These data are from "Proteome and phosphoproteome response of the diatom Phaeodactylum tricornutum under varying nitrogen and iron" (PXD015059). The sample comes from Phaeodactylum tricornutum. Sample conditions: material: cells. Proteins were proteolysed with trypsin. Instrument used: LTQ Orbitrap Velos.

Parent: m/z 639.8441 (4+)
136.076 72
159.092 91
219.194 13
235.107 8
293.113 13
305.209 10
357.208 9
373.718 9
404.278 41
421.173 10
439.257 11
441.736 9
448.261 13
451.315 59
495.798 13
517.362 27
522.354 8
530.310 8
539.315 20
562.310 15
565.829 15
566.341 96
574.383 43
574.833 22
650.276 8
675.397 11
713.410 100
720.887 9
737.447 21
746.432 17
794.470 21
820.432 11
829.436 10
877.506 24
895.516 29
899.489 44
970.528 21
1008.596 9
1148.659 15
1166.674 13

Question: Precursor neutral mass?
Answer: M = (m/z − 1.00728) × 4 = 2555.347 Da.

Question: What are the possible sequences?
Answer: (itraq8)-VLGYGTLSAYEQAWFDK(itraq8)
Certainty: secure, 99%

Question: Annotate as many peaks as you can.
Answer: 713.41 -> y3, 566.34 -> y2, 159.09 -> imm. W, 136.08 -> imm. Y, 451.32 -> y1, 899.49 -> y4, 574.38 -> b3, 404.28 -> b1, 895.52 -> b6, 517.36 -> b2, 877.51 -> b6-H2O, 737.45 -> b4, 970.53 -> y5, 794.47 -> b5, 1148.66 -> b9-H2O, 1166.67 -> b9, 293.11 -> int. YE, 305.21 -> whole tag, 357.21 -> y3++, 1008.60 -> b7, 441.74 -> y4-NH3++, 235.11 -> int. AY